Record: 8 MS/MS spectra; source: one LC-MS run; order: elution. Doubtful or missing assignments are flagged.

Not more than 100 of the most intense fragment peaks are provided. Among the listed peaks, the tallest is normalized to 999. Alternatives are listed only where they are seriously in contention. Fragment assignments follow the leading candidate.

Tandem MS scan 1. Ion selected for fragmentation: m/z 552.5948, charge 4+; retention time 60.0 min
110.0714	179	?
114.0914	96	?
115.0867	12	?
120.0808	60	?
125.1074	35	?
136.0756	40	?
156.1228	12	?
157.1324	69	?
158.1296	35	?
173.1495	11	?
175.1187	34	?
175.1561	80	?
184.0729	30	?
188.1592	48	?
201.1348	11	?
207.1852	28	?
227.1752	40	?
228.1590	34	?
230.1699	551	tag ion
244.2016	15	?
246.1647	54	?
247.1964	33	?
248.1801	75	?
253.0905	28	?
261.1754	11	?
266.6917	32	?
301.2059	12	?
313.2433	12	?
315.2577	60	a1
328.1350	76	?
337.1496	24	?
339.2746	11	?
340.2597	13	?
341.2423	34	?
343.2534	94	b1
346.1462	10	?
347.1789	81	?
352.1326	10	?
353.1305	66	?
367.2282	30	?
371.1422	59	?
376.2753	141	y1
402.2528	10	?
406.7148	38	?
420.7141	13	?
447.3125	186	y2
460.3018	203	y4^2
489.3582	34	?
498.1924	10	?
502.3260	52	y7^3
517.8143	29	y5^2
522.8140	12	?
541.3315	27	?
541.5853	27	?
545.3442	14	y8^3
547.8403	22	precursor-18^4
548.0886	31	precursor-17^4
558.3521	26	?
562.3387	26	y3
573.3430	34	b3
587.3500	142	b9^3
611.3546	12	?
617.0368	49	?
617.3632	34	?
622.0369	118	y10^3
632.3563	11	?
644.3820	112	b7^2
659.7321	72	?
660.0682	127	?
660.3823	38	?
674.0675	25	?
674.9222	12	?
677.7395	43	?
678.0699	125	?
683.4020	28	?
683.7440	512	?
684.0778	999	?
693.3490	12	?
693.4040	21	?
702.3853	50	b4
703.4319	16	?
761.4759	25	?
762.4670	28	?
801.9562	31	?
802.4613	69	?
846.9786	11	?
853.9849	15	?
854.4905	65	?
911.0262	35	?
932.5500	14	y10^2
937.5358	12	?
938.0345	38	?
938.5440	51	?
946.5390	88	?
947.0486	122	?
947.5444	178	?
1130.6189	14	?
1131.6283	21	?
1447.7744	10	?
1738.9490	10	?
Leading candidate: [TMT6plex]-ITEELK[TMT6plex]DK[TMT6plex]DAK[TMT6plex] with an M+1 precursor (99%)
Modified residues: a TMT 6/10/11-plex tag on the N-terminus, a TMT 6/10/11-plex tag on K6, a TMT 6/10/11-plex tag on K8 and a TMT 6/10/11-plex tag on K11

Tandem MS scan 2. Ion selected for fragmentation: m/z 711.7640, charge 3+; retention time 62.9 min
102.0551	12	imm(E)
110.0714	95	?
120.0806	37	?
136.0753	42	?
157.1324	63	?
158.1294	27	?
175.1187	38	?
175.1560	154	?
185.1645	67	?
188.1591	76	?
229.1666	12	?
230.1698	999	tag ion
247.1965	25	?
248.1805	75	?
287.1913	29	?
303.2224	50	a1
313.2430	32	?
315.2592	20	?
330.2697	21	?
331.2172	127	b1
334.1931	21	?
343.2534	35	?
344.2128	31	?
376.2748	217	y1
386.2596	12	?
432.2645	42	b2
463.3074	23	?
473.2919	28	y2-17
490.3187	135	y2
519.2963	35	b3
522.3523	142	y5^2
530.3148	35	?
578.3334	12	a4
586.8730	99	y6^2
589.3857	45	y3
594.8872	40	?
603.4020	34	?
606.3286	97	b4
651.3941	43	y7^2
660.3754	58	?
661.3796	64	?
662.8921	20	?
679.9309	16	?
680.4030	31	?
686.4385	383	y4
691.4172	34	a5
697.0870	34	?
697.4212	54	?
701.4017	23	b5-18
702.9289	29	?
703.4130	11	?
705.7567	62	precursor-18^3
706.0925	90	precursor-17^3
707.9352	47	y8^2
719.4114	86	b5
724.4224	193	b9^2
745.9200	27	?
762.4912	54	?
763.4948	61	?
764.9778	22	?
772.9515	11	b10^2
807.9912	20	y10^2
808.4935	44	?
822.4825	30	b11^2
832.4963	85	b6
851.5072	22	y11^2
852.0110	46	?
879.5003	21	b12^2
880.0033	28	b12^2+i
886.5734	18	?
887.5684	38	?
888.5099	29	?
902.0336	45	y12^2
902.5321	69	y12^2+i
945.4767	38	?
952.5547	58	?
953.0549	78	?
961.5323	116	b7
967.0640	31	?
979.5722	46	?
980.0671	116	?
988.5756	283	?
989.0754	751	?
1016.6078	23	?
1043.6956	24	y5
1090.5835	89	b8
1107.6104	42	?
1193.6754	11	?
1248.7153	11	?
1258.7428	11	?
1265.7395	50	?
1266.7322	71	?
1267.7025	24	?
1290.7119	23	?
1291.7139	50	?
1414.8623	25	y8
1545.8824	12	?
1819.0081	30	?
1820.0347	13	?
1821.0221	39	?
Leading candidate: [TMT6plex]-TTSSILEEK[TMT6plex]PVNK[TMT6plex] (99%)
Modified residues: a TMT 6/10/11-plex tag on the N-terminus, a TMT 6/10/11-plex tag on K9 and a TMT 6/10/11-plex tag on K13

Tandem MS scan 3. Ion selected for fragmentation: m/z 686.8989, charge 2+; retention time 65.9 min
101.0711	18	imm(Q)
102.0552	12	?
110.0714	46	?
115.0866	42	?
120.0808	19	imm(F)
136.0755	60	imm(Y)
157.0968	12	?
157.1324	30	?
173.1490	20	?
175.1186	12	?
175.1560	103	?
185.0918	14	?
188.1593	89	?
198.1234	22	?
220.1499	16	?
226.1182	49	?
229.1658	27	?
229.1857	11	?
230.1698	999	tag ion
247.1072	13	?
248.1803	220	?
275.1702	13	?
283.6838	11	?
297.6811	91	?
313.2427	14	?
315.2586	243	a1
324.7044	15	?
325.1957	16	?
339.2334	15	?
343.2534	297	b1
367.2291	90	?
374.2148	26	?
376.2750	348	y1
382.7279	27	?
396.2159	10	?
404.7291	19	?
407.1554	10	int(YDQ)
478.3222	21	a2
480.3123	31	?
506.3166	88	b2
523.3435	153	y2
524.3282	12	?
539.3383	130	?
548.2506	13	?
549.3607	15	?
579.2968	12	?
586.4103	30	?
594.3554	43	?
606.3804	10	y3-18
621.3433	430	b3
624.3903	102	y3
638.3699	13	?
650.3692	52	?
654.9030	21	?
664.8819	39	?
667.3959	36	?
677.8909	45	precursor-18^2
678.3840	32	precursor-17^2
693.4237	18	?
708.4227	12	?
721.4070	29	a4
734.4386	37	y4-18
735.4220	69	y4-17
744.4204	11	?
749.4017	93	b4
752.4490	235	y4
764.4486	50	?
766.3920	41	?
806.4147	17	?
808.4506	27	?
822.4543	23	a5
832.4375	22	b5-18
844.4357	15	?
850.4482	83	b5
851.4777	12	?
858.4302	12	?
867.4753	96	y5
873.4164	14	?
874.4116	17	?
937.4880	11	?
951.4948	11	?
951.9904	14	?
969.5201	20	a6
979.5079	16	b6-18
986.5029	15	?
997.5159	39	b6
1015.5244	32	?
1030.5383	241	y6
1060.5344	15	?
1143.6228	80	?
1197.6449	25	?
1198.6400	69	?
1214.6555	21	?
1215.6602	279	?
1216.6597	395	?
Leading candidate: [TMT6plex]-IYDQTFK[TMT6plex] (99%)
Modified residues: a TMT 6/10/11-plex tag on the N-terminus and a TMT 6/10/11-plex tag on K7

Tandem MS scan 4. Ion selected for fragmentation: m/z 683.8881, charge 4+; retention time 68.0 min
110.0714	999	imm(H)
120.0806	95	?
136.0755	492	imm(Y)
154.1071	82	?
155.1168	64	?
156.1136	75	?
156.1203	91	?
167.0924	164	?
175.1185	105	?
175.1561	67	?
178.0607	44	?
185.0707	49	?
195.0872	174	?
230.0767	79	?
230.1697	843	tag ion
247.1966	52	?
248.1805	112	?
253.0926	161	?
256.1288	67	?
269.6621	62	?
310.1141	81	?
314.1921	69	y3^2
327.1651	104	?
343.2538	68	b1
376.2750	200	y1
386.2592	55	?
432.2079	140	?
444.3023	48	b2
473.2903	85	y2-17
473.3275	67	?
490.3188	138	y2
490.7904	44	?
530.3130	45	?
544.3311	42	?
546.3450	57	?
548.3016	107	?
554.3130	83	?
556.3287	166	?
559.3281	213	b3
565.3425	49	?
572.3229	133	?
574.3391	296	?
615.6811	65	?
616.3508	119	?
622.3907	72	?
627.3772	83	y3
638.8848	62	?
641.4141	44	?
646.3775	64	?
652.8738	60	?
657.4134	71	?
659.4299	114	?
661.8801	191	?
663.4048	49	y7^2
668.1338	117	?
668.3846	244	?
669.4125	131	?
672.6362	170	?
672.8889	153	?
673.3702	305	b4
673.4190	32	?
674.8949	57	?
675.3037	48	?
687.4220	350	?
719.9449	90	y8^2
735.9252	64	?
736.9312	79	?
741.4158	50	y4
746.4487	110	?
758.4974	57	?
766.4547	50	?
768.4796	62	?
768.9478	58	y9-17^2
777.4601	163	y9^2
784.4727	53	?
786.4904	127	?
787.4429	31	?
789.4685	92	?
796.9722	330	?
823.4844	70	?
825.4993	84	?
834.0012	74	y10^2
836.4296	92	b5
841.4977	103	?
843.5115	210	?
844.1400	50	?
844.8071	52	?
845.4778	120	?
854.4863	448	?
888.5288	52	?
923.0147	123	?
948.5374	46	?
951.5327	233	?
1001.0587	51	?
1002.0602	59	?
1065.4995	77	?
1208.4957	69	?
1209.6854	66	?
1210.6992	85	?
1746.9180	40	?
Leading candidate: [TMT6plex]-ITDNYNNIDINK[TMT6plex]INHNK[TMT6plex] with an M+2 precursor (45%) / [TMT6plex]-ITDNYNN[Deamidated]IDINK[TMT6plex]INHNK[TMT6plex] with an M+1 precursor (30%) / [TMT6plex]-ITDNYN[Deamidated]NIDINK[TMT6plex]INHNK[TMT6plex] with an M+1 precursor (20%)
Either deamidation, or the instrument picked a heavier isotope.

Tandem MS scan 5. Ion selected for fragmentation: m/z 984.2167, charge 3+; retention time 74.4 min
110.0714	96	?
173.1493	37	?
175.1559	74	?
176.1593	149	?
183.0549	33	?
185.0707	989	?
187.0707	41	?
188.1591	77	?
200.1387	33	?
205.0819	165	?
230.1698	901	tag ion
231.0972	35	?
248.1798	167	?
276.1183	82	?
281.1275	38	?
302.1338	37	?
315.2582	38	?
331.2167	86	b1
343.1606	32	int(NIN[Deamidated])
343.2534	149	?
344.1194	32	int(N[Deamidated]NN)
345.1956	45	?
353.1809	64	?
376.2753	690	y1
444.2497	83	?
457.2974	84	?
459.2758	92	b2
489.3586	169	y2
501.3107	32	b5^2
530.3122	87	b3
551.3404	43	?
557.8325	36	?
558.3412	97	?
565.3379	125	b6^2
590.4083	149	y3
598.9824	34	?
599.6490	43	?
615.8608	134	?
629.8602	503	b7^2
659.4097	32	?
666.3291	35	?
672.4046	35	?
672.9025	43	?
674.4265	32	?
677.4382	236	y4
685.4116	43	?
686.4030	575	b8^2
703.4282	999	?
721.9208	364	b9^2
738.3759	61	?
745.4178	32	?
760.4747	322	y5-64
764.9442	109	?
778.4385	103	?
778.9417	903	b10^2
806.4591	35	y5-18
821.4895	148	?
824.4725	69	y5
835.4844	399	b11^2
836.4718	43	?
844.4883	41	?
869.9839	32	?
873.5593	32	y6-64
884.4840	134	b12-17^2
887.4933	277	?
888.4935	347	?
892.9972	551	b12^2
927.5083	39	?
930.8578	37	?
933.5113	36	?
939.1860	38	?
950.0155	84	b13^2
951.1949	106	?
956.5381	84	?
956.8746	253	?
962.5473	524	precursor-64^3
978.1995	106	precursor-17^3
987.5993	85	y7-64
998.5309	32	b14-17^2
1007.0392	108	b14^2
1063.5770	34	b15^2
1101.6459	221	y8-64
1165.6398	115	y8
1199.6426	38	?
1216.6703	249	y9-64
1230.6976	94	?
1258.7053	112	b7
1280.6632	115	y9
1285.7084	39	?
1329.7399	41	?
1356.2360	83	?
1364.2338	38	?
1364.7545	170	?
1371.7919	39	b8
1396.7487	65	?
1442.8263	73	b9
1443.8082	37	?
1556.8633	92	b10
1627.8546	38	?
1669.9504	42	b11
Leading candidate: [TMT6plex]-TQANK[TMT6plex]QELANIN[Deamidated]NNLM[Oxidation]STLK[TMT6plex] with an M+1 precursor (90%)
Modified residues: a TMT 6/10/11-plex tag on the N-terminus, a TMT 6/10/11-plex tag on K5, deamidation on N12, oxidation on M16 and a TMT 6/10/11-plex tag on K20

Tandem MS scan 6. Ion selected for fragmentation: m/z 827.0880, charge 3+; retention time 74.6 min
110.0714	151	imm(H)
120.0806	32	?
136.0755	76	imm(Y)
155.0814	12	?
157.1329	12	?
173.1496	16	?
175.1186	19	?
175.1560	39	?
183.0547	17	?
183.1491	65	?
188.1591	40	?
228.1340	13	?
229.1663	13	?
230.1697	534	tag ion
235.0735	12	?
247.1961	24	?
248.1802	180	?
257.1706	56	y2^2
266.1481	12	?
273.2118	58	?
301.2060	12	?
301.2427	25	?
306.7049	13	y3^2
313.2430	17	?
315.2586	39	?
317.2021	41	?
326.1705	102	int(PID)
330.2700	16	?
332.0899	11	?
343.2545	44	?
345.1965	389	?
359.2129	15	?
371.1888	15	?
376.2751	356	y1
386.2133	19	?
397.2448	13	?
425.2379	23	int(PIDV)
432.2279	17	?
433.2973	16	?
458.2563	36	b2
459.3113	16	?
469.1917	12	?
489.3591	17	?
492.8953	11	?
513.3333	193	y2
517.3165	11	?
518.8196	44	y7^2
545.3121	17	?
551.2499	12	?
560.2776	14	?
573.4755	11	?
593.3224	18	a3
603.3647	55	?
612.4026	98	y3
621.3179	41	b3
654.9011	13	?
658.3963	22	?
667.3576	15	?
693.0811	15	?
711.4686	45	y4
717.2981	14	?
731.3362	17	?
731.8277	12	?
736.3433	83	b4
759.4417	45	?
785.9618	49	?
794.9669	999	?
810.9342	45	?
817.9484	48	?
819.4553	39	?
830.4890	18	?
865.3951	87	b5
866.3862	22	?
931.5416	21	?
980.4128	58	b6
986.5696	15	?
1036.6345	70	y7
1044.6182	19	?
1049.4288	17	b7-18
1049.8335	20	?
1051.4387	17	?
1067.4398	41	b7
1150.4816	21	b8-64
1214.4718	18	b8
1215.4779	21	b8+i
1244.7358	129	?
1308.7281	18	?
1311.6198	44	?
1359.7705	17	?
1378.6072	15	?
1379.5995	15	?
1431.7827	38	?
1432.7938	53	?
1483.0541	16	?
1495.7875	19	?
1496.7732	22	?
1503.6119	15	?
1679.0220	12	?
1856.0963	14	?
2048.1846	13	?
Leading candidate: [TMT6plex]-NNYDEN[Deamidated]SM[Oxidation]LNPIDVVHK[TMT6plex] with an M+2 precursor (90%)
Modified residues: a TMT 6/10/11-plex tag on the N-terminus, deamidation on N6, oxidation on M8 and a TMT 6/10/11-plex tag on K17

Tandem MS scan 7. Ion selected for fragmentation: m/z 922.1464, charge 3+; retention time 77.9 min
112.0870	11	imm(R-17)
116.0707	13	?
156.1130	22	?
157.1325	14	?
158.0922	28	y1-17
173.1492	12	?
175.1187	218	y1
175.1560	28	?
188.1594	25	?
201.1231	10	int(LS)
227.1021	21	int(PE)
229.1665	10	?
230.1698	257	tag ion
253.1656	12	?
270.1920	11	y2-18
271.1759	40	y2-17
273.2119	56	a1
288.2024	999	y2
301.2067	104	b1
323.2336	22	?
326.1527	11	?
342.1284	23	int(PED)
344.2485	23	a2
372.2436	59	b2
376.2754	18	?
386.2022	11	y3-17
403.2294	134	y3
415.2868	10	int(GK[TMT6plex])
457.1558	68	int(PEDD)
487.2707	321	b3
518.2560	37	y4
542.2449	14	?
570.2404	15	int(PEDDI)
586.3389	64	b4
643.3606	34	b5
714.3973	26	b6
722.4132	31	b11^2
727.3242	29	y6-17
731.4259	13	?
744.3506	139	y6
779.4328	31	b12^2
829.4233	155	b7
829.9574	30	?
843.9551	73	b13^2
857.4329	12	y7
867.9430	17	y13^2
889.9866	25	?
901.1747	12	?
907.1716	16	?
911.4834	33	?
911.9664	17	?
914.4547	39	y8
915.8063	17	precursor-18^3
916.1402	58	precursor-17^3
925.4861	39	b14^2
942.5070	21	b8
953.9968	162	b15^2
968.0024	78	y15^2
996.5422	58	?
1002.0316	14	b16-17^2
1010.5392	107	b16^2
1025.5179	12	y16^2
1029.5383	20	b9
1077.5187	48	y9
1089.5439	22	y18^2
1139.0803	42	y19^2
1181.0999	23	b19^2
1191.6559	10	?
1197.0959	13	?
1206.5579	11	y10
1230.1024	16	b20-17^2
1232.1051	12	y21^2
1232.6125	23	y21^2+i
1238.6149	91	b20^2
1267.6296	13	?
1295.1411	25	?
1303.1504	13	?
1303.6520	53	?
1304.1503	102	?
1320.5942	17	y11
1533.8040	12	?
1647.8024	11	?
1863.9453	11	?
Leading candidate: [TMT6plex]-AADVGADLSGK[TMT6plex]NEYGIPEDDIR with an M+1 precursor (99%)
Modified residues: a TMT 6/10/11-plex tag on the N-terminus and a TMT 6/10/11-plex tag on K11

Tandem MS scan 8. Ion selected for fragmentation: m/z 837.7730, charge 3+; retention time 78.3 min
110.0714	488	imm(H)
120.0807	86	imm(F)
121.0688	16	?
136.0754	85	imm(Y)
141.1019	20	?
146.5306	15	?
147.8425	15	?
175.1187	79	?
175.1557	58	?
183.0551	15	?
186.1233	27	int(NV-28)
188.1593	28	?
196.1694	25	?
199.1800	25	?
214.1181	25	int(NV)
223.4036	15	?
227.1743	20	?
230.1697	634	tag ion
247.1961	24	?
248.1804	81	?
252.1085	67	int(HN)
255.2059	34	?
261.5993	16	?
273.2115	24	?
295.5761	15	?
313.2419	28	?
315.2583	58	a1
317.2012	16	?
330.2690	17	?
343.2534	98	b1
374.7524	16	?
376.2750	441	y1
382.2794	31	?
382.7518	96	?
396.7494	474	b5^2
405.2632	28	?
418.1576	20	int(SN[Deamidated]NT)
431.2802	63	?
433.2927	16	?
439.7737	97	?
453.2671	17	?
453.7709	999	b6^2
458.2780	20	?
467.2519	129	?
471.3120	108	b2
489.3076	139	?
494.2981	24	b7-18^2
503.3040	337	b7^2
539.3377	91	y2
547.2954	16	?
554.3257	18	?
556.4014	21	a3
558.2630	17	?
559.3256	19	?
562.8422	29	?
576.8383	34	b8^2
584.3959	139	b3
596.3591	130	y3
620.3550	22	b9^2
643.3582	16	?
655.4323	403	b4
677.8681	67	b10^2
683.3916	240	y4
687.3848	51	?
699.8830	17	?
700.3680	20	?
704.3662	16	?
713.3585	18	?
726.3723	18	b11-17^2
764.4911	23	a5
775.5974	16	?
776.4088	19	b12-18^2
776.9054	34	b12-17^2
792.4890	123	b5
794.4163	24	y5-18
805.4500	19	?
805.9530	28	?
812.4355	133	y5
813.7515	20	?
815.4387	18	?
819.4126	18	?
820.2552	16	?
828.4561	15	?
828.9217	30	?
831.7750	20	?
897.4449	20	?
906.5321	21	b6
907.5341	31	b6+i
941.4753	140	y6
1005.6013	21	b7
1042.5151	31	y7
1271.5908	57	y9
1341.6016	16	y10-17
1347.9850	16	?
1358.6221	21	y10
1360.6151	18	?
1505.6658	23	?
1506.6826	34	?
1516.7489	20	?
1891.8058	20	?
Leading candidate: [TMT6plex]-IQIAHNVFSN[Deamidated]NTEESGYK[TMT6plex] with an M+1 precursor (85%) / [TMT6plex]-IQIAHNVFSNN[Deamidated]TEESGYK[TMT6plex] with an M+1 precursor (5%)
Modified residues: a TMT 6/10/11-plex tag on the N-terminus, deamidation on N10 and a TMT 6/10/11-plex tag on K18

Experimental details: The sample comes from Plasmodium falciparum. The study characterises the rhoptry protein ARO and its interacting protein AIP in Plasmodium falciparum and their role in red blood cell invasion. Proximity biotinylation (DiQ-BioID) was used: parasites expressing PfAIP-2xFKBP-GFP and a mCherry-FRB-BirA* ligase were split into rapalog-treated and untreated cultures, biotinylated proteins were enriched and compared by TMT labelling. Conditions of this sample: material: schizont-infected erythrocytes; genotype: PfAIP-2xFKBP-GFP with mCherry-FRB-BirA* ligase; extract: streptavidin enrichment of biotinylated proteins; method: TMT labelling, nanoLC-MS/MS Q Exactive Plus, positive DDA; mixed samples: rapalog-treated and untreated. The protein sample was treated with trypsin for digestion.